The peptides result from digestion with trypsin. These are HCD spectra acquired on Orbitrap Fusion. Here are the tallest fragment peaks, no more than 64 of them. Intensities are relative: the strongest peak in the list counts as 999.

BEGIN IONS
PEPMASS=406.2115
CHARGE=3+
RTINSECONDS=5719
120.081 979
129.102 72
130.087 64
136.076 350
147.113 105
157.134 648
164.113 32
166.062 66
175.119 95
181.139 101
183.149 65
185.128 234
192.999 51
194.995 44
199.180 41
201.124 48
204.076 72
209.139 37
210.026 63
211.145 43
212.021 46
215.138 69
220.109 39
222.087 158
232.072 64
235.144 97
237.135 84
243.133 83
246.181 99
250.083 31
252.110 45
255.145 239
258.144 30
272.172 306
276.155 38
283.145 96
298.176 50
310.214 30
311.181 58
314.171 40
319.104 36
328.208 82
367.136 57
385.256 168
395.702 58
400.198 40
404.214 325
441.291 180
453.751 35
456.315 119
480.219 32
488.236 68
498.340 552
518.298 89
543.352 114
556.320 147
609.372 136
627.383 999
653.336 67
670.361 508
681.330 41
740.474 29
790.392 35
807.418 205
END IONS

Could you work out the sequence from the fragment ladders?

Neutral precursor mass: 1215.613 Da, from m/z 406.2115 at charge 3+.

The y-ion series, read from the C-terminus, with a start of 19.018 (water plus a proton):
y1 181.139: +162.121 = R(+6.02)
y2 328.208: +147.069 = F
y3 441.291: +113.083 = L/I
y4 556.320: +115.029 = D
y5 670.361: +114.041 = N
y6 807.418: +137.057 = H
MH+ minus the last y ion: 409.20 = a stretch that the mass alone does not identify

Putting the steps together: [gap 409.20]HNDLFR(+6). This is not a full sequence. Leu and Ile weigh the same, so both are written L.

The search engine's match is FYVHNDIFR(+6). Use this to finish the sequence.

Gap 409.20 -> FYV (409.200)
Its calculated mass is 1215.613 Da, and the precursor gives 1215.613.

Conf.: 99%
Annotation: immonium F at 120.081; y5 at 670.361; immonium Y at 136.076; y6++ at 404.214; y6 at 807.418; y3 at 441.291; y4 at 556.320; y1 at 181.139; a2 at 283.145; y2 at 328.208; y5-NH3 at 653.336; y6-NH3++ at 395.702; y2-NH3 at 311.181; internal HND at 367.136; internal YVH at 400.198; y7++ at 453.751; y6-NH3 at 790.392; internal HNDI at 480.219; y1-NH3 at 164.113